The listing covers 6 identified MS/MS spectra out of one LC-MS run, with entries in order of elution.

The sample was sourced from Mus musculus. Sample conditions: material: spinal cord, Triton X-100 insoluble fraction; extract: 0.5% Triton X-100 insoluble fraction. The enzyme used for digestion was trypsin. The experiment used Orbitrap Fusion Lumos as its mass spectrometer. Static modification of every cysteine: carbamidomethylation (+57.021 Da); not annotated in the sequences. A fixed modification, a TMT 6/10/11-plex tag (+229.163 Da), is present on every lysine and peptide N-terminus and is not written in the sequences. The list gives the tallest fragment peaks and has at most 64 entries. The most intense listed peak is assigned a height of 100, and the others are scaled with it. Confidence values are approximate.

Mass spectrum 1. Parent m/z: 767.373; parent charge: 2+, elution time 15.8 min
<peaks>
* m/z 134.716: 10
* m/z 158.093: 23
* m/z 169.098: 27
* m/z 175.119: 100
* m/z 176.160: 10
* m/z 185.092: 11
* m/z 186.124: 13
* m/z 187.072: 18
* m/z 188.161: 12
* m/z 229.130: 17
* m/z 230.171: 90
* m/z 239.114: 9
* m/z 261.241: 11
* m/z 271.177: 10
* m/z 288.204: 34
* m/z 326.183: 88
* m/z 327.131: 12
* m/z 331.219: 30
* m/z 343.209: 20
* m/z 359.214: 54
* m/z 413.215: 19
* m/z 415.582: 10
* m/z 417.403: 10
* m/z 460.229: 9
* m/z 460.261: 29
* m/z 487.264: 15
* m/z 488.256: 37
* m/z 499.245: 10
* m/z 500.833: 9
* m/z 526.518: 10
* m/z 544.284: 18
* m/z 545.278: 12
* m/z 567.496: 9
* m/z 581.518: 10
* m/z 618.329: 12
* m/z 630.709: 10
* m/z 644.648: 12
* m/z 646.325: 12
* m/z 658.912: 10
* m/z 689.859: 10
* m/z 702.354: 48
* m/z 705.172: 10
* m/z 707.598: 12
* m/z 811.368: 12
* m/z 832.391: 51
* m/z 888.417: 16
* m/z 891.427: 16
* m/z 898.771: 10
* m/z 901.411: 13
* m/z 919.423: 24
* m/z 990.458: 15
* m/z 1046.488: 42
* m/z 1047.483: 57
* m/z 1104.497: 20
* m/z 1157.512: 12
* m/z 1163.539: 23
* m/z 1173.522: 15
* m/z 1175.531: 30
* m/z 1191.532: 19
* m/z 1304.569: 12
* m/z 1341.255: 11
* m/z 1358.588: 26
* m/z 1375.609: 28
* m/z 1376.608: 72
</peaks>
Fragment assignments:
- 158.093: y1-NH3
- 169.098: PA internal
- 175.119: y1
- 185.092: SP internal
- 187.072: EG internal
- 229.130: y2-NH3
- 230.171: intact tag
- 326.183: y3-NH3
- 331.219: a1
- 343.209: y3
- 359.214: b1
- 413.215: y4-NH3
- 460.261: a2
- 487.264: y5
- 488.256: b2
- 544.284: y6
- 545.278: b3
- 618.329: a4
- 646.325: b4
- 702.354: y8
- 832.391: b6
- 888.417: y10
- 891.427: a7
- 901.411: b7-H2O
- 919.423: b7
- 990.458: b8
- 1046.488: y12
- 1047.483: b9
- 1104.497: b10
- 1157.512: y13-H2O
- 1163.539: a11
- 1173.522: b11-H2O
- 1175.531: y13
- 1191.532: b11
What it could be:
  EEGTGESAGGSPAR [almost certain, 99%]

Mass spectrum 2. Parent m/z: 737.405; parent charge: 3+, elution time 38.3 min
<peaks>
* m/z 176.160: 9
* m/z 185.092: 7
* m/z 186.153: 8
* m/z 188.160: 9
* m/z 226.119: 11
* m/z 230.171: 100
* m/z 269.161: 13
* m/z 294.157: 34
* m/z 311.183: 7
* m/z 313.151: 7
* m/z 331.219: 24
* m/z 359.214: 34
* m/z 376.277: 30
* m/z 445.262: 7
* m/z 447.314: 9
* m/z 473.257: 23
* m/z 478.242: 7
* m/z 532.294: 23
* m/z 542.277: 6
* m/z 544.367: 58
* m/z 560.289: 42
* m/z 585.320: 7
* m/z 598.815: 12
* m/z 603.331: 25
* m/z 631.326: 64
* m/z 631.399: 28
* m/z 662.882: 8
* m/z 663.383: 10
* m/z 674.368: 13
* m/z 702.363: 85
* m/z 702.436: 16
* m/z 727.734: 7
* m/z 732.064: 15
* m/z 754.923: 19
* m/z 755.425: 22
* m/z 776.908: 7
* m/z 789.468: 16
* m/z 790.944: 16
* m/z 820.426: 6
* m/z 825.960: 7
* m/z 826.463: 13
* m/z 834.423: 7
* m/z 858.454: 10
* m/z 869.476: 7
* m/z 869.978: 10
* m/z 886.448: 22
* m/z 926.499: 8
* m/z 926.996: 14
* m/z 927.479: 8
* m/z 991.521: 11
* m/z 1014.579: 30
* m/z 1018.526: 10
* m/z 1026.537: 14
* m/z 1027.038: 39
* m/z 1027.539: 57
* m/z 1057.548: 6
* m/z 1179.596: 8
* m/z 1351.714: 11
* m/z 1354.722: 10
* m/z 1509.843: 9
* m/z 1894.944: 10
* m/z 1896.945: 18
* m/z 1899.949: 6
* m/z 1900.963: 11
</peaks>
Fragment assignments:
- 185.092: PS internal
- 226.119: PQ internal
- 230.171: intact tag
- 311.183: PGR internal
- 313.151: PQS internal
- 331.219: a1
- 359.214: b1
- 376.277: y1
- 445.262: a2
- 447.314: y2
- 473.257: b2
- 532.294: a3
- 542.277: b3-H2O
- 544.367: y3
- 560.289: b3
- 598.815: b10(2+)
- 603.331: a4
- 631.326: b4
- 631.399: y4
- 662.882: y11(2+)
- 663.383: y11(2+)+i
- 674.368: a5
- 702.363: b5
- 702.436: y5
- 754.923: y13(2+)
- 755.425: y13(2+)+i
- 789.468: y6
- 825.960: y15(2+)
- 826.463: y15(2+)+i
- 858.454: a7
- 869.476: y16(2+)
- 869.978: y16(2+)+i
- 886.448: b7
- 926.499: y17(2+)
- 926.996: y17(2+)+i
- 1014.579: y8
- 1179.596: b10-NH3
What it could be:
  ENSAAPSPGRPQSASPAK [almost certain, 99%]

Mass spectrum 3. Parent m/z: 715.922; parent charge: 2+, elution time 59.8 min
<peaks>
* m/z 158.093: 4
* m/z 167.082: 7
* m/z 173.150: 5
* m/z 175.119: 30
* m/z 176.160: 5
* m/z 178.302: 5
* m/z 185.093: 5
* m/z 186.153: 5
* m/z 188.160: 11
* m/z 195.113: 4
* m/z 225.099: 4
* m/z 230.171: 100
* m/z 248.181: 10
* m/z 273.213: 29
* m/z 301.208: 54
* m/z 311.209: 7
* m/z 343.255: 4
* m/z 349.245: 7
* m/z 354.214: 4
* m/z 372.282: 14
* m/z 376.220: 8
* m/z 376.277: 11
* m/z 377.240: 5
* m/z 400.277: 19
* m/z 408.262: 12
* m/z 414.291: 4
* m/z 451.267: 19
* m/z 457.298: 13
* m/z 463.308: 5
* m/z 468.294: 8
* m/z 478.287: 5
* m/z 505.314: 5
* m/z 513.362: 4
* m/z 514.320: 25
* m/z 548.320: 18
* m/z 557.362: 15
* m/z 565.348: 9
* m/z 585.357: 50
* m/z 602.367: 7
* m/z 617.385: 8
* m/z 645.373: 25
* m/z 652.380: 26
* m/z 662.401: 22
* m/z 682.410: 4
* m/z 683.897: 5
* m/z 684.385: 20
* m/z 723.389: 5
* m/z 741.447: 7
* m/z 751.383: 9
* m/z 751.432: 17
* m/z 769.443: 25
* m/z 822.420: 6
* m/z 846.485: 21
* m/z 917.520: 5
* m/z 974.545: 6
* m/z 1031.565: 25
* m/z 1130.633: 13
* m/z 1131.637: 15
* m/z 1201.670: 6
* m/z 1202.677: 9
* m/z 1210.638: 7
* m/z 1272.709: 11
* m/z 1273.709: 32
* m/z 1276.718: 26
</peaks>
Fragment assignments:
- 158.093: y1-NH3
- 167.082: PS-H2O internal
- 175.119: y1
- 185.093: PS internal
- 195.113: PP internal
- 230.171: intact tag
- 273.213: a1
- 301.208: b1
- 354.214: y3-NH3
- 372.282: a2
- 400.277: b2
- 451.267: y4-NH3
- 457.298: b3
- 468.294: y4
- 514.320: b4
- 548.320: y5-NH3
- 557.362: a5
- 565.348: y5
- 585.357: b5
- 645.373: y6-NH3
- 662.401: y6
- 682.410: b6
- 741.447: a7
- 751.432: b7-H2O
- 769.443: b7
- 846.485: y8
- 917.520: y9
- 974.545: y10
- 1031.565: y11
- 1130.633: y12
- 1131.637: y12+i
What it could be:
  AVGGAPSPPPPVR [almost certain, 99%]

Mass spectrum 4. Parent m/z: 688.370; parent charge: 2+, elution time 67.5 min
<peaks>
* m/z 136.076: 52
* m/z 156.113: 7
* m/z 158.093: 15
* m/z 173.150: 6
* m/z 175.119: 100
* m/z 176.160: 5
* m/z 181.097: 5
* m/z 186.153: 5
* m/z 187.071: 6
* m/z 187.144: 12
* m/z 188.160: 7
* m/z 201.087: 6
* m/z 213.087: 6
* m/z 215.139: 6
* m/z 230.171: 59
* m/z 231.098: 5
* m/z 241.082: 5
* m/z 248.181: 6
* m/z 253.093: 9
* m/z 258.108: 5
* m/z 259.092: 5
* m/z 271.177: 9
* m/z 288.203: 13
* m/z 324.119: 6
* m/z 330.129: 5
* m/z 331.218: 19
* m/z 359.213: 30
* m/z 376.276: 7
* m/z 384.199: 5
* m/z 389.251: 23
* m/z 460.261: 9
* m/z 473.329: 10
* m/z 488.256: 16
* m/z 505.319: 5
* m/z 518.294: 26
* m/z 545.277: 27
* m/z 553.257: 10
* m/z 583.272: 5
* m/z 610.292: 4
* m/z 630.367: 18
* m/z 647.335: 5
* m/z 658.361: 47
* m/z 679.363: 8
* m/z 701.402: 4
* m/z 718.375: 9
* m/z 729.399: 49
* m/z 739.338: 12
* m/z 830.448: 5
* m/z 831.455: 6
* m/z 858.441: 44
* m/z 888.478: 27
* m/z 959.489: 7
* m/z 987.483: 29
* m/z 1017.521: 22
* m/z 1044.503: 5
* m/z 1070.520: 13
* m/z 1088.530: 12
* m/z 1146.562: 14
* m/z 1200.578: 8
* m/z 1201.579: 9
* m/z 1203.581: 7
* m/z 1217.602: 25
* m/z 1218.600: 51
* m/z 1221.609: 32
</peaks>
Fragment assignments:
- 158.093: y1-NH3
- 175.119: y1
- 187.071: EG internal
- 187.144: TL-CO internal
- 201.087: AE internal
- 213.087: ET-H2O internal
- 215.139: TL internal
- 230.171: intact tag
- 231.098: ET internal
- 241.082: EE-H2O internal
- 259.092: EE internal
- 271.177: y2-NH3
- 288.203: y2
- 330.129: AEE internal
- 331.218: a1
- 359.213: b1
- 389.251: y3
- 460.261: a2
- 488.256: b2
- 518.294: y4
- 545.277: b3
- 630.367: a4
- 647.335: y5
- 658.361: b4
- 679.363: precursor-H2O(2+)
- 701.402: a5
- 718.375: y6
- 729.399: b5
- 830.448: a6
- 831.455: y7
- 858.441: b6
- 888.478: y8
- 959.489: a7
- 987.483: b7
- 1017.521: y9
- 1070.520: b8-H2O
- 1088.530: b8
What it could be:
  EEGLAEETLR [almost certain, 99%]

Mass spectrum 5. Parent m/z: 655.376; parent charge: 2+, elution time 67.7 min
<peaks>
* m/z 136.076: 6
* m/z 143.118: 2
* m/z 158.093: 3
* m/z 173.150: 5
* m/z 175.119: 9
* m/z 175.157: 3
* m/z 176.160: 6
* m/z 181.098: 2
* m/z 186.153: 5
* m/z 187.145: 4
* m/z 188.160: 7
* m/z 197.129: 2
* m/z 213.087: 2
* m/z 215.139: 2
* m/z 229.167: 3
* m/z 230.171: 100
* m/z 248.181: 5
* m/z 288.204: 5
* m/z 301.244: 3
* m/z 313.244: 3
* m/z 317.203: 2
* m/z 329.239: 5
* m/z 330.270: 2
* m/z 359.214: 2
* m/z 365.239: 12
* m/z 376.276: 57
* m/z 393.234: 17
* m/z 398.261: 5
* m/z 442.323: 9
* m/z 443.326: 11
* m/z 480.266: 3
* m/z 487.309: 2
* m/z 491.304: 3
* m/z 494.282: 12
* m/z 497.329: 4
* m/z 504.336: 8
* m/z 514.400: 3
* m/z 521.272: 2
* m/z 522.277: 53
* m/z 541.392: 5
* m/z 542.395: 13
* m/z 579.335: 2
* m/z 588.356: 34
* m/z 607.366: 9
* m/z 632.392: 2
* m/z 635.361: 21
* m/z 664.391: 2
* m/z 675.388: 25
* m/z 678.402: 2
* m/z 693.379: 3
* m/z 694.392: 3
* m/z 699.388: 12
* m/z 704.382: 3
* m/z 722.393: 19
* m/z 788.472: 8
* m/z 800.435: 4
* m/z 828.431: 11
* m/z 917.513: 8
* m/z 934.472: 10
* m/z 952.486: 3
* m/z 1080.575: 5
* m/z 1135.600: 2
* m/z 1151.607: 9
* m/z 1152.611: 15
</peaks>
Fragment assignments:
- 136.076: immonium Y
- 213.087: PD internal
- 230.171: intact tag
- 365.239: a1
- 376.276: y1
- 393.234: b1
- 491.304: y2
- 494.282: a2
- 522.277: b2
- 588.356: y3
- 607.366: a3
- 635.361: b3
- 675.388: y4
- 704.382: b4-H2O
- 722.393: b4
- 788.472: y5
- 917.513: y6
- 934.472: b6
What it could be:
  YEISPDK [almost certain, 99%]

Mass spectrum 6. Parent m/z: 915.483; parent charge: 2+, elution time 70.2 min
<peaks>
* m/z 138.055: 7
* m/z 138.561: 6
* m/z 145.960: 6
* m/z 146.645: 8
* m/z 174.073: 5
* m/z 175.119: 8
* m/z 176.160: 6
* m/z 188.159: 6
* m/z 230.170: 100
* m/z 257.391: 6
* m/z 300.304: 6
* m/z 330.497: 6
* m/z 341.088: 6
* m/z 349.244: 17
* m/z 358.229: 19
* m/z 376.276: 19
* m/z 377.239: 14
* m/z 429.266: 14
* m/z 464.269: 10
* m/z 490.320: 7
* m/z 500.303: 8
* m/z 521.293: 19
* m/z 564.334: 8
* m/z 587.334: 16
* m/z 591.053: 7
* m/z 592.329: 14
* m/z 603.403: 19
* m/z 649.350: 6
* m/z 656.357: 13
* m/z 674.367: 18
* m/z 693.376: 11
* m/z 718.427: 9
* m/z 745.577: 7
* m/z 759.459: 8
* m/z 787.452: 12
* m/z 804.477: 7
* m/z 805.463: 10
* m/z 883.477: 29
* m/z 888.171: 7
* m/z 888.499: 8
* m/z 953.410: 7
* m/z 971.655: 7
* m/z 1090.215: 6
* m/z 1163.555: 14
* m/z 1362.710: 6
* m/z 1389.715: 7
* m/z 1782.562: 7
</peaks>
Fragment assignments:
- 230.170: intact tag
- 349.244: a1
- 376.276: y1
- 377.239: b1
- 464.269: b2
- 490.320: y2
- 521.293: b3
- 564.334: a4
- 592.329: b4
- 603.403: y3
- 693.376: b5
- 718.427: y4
- 787.452: y5-H2O
- 805.463: y5
- 883.477: precursor-CH4SO(2+)
- 888.499: y6-CH4SO
- 1163.555: b10-CH4SO
- 1389.715: y12-CH4SO
What it could be:
  FSGATGQM(+15.99)SDLNK [almost certain, 99%]